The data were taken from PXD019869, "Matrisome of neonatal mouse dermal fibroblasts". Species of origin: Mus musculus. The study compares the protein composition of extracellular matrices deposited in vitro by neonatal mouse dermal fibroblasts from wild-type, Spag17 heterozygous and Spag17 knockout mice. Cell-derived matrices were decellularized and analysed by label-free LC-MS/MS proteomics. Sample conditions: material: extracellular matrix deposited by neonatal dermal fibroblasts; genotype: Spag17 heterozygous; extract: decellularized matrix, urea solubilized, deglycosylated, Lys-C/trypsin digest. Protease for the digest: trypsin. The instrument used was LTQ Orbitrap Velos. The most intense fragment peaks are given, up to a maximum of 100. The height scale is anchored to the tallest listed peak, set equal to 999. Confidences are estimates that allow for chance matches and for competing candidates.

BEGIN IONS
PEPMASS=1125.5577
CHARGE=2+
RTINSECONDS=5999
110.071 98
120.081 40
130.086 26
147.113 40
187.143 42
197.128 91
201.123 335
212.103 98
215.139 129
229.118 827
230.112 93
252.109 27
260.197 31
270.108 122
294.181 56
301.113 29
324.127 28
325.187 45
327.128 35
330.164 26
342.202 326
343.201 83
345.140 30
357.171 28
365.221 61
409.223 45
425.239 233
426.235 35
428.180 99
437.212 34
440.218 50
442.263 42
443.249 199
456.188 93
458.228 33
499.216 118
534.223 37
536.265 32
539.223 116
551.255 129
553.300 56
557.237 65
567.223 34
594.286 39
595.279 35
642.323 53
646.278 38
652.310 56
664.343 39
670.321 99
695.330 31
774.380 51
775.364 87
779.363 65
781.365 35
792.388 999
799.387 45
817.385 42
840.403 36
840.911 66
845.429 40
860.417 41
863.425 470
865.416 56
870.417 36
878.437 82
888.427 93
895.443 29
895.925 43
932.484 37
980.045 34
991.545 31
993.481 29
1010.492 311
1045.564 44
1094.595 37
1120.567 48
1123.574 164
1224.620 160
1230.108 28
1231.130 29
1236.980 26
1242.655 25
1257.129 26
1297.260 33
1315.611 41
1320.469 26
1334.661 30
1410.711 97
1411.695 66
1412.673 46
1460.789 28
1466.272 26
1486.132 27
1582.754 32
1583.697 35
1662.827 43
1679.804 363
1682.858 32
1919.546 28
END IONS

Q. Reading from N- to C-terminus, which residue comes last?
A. It is lysine (K).

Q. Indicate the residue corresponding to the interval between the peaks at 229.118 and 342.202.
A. The interval measures 113.084 and matches leucine or isoleucine (L/I), residue mass 113.084.

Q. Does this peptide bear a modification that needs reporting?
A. Nope.

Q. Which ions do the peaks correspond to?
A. 147.113 y1, 294.181 y2, 365.221 y3, 594.286 y5, 695.330 y6, 792.388 y7, 863.425 y8, 1010.492 y9, 1123.574 y10, 1224.620 y11, 1410.711 y12, 1582.754 y14, 1679.804 y15, 229.118 b2, 342.202 b3, 443.249 b4, 840.403 b8, 130.086 y1-NH3, 774.380 y7-H2O, 775.364 y7-NH3, 895.925 y16-NH3++, 425.239 b4-H2O, 553.300 b5-H2O, 201.123 a2, 187.143 internal LT-CO, 197.128 internal LT-H2O, 212.103 internal TQ-H2O, 215.139 internal LT, 230.112 internal TQ, 270.108 internal PGD, 301.113 internal NDA, 428.180 internal PTND, 456.188 internal PGDW, 499.216 internal PTNDA, 557.237 internal PGDWT, 646.278 internal PTNDAF, 670.321 internal PGDWTL, 120.081 immonium F

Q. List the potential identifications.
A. DLLTQPGDWTLFAPTNDAFK
Conf.: secure
Could also be: nothing close

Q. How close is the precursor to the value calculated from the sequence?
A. From the calculated m/z, 1125.5575, an error of +0.2 ppm follows.

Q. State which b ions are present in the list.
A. b2, b3, b4 and b8.

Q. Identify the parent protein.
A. Periostin (Postn, Q62009), residues 525 to 544.

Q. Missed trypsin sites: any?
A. No missed sites.